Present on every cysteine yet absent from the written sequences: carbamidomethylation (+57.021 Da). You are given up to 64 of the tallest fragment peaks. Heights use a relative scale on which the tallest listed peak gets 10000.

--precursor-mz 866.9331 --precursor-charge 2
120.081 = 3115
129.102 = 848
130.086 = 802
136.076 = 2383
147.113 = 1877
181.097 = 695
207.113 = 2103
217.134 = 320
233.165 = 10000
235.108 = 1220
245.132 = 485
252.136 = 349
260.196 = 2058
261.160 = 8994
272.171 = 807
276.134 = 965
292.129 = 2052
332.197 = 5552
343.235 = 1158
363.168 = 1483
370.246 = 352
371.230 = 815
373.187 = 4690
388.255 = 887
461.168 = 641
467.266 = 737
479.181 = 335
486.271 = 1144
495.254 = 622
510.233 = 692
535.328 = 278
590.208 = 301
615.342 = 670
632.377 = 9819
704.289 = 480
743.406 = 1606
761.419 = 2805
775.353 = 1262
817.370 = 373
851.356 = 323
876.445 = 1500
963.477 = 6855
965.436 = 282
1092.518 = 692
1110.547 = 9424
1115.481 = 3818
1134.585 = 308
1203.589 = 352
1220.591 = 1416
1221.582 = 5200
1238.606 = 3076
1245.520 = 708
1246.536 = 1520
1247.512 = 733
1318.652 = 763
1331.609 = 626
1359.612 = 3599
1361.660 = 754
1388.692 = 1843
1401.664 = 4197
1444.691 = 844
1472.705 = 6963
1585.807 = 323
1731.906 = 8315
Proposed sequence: FIAYQFSDEPFQIK
Confidence in the match: secure
Modifications: none; Monoisotopic mass: 1731.8508 Da; Precursor error: +0.5 ppm; Explained intensity: 75%; Source protein: Transcription elongation factor SPT5 (LOC113493058, A0A7E5VEG3); Protein positions: 257-270; Measured neutral mass: 1731.852 Da; Residues the ladder does not order: F1-I2
Annotation: imm F at 120.081, y1-H2O at 129.102, y1-NH3 at 130.086, imm Y at 136.076, y1 at 147.113, AY-CO internal at 207.113, a2 at 233.165, AY internal at 235.108, y2 at 260.196, b2 at 261.160, QF internal at 276.134, YQ internal at 292.129, b3 at 332.197, AYQ internal at 363.168, y3-H2O at 370.246, y3-NH3 at 371.230, PFQ internal at 373.187, y3 at 388.255, FSDE internal at 479.181, PFQI internal at 486.271, AYQF internal at 510.233, y4 at 535.328, y5 at 632.377, y6-H2O at 743.406, y6 at 761.419, y7 at 876.445, y8 at 963.477, y9 at 1110.547, y10-H2O at 1220.591, y10-NH3 at 1221.582, y10 at 1238.606, y11 at 1401.664, y12 at 1472.705

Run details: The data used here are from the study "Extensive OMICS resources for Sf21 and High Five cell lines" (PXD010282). Species in the dataset: Spodoptera frugiperda and Trichoplusia ni. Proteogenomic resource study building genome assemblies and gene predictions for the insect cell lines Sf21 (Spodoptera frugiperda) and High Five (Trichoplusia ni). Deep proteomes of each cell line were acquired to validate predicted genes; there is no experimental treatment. Proteins were subjected to digestion with trypsin. The software merged each recognised isotope cluster into one peak at charge 1.